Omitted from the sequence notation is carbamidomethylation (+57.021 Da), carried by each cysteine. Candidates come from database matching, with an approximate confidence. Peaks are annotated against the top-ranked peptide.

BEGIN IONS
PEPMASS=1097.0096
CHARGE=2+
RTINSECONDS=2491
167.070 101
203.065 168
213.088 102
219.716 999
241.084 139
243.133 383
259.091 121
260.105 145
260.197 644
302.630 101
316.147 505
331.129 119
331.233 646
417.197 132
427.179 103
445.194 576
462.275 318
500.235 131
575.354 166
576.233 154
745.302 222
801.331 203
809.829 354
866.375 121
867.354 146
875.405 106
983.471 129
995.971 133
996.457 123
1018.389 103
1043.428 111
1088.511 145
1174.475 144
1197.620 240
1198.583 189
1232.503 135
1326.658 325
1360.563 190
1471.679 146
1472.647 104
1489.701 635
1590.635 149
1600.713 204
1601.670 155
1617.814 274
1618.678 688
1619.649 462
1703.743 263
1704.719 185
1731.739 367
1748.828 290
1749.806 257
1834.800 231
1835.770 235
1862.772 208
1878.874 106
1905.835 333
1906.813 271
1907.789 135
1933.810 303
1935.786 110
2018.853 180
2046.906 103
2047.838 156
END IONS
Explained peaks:
260.197 → y2+
331.233 → y3+
462.275 → y4+
575.354 → y5+
1326.658 → y11+
1489.701 → y12+
1748.828 → y14+
995.971 → y16++
203.065 → b2+
316.147 → b3+
445.194 → b4+
576.233 → b5+
867.354 → b7+
1018.389 → b8+
1232.503 → b10+
1360.563 → b11+
1618.678 → b13+
1731.739 → b14+
1862.772 → b15+
1933.810 → b16+
2046.906 → b17+
427.179 → b4-H2O+
417.197 → a4+
1703.743 → a14+
1088.511 → prec-NH3++
241.084 → int EE-H2O
243.133 → int LE
259.091 → int EE
260.105 → int MQ
500.235 → int LQEE
Peptide call: SDLEMQYETLQEELMALK, carrying a sodium ion in place of a proton (+21.982 Da) at an undetermined site
Reliability: 90%
Source protein: Keratin, type I cytoskeletal 9 (KRT9, P35527); Residues: 272-289; Protein's organism: Homo sapiens; Observed mass: 2192.005 Da

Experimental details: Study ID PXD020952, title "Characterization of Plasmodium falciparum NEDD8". Sample species: Plasmodium falciparum D10. The proteins were cleaved with trypsin. The measurements used Q Exactive HF as the mass spectrometer and HCD for fragmentation.